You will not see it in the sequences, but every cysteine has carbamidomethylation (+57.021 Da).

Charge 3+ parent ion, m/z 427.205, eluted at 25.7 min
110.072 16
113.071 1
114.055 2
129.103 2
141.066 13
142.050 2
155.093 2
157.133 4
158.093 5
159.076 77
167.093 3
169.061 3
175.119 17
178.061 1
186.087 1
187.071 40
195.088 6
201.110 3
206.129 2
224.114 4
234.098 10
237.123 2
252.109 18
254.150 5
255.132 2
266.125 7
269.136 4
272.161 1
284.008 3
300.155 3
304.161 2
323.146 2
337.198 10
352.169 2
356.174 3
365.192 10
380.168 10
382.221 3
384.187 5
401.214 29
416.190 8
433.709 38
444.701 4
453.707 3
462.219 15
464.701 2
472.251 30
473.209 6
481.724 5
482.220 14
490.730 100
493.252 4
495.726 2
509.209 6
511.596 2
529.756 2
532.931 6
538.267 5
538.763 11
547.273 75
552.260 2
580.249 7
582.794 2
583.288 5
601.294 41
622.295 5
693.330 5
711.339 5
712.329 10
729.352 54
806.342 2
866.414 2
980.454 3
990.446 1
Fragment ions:
m/z 175.119: y1
m/z 304.161: y2
m/z 401.214: y3
m/z 201.110: y3^2
m/z 472.251: y4
m/z 601.294: y5
m/z 729.352: y6
m/z 866.414: y7
m/z 433.709: y7^2
m/z 462.219: y8^2
m/z 980.454: y9
m/z 490.730: y9^2
m/z 547.273: y10^2
m/z 582.794: y11^2
m/z 187.071: b2
m/z 300.155: b3
m/z 158.093: y1-NH3
m/z 384.187: y3-NH3
m/z 583.288: y5-H2O
m/z 711.339: y6-H2O
m/z 712.329: y6-NH3
m/z 356.174: y6-H2O^2
m/z 453.707: y8-NH3^2
m/z 481.724: y9-H2O^2
m/z 482.220: y9-NH3^2
m/z 538.267: y10-H2O^2
m/z 538.763: y10-NH3^2
m/z 169.061: b2-H2O
m/z 159.076: a2
m/z 272.161: a3
m/z 167.093: int(GH-CO)
m/z 195.088: int(GH)
m/z 252.109: int(GGH)
m/z 266.125: int(HQ)
m/z 323.146: int(GHQ)
m/z 365.192: int(LGGH)
m/z 380.168: int(GGHQ)
m/z 110.072: imm H
Top candidate: N[Deamidated]ALGGHQEAPER
Posterior probability: 0.99
Modifications: deamidation on N1
Calculated mass: 1278.5953 Da
Explained intensity: 83%
Backbone bonds with an ion: 11 of 11

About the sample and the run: The sample was sourced from Homo sapiens. Proteolytic enzyme: trypsin. Note that fragmentation was by HCD.